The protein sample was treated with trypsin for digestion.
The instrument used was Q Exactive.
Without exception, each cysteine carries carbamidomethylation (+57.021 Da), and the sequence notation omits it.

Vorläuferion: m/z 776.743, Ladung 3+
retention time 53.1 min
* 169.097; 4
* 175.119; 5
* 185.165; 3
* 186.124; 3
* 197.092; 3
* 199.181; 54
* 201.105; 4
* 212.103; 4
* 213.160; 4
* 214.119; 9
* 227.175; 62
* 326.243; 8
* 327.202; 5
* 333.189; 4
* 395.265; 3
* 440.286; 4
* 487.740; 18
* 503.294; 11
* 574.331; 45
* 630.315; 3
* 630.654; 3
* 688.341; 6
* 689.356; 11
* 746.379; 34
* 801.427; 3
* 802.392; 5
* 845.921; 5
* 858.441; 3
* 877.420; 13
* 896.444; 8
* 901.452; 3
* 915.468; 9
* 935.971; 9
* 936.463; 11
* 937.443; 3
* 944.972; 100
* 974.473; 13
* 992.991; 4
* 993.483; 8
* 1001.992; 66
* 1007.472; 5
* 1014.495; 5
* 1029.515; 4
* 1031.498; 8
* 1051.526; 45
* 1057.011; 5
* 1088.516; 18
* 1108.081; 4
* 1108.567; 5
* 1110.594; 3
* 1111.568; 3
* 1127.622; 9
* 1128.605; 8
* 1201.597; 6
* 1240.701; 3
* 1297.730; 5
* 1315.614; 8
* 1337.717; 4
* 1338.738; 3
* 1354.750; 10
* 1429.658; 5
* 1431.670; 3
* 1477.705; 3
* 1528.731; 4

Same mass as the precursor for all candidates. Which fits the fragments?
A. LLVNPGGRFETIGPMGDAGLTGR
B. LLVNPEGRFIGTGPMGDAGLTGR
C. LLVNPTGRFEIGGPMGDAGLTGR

Option C, LLVNPTGRFEIGGPMGDAGLTGR. In terms of matched b and y ions, the counts are 20 for A, 20 for B and 25 for C.

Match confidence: 99%
Explained peaks: {"944.972": "y19 2+", "1001.992": "y20 2+", "227.175": "b2", "199.181": "a2", "1051.526": "y21 2+", "574.331": "y6", "746.379": "y8", "487.740": "y10 2+", "1088.516": "y12", "877.420": "y9", "974.473": "y10", "936.463": "y19-NH3 2+", "503.294": "y5", "689.356": "y7", "1354.750": "b13", "1127.622": "b10", "214.119": "VN internal", "935.971": "y19-H2O 2+", "326.243": "b3", "896.444": "y18 2+", "993.483": "y20-NH3 2+", "1031.498": "y11", "1201.597": "y13", "688.341": "PTGRFE internal", "845.921": "y17 2+", "175.119": "y1", "1297.730": "b12", "327.202": "LVN internal", "1337.717": "b13-NH3", "333.189": "y3", "992.991": "y20-H2O 2+", "440.286": "b4", "213.160": "LV internal", "212.103": "NP internal", "186.124": "VN-CO internal", "185.165": "LV-CO internal", "1110.594": "b10-NH3", "1240.701": "b11", "1477.705": "y15"}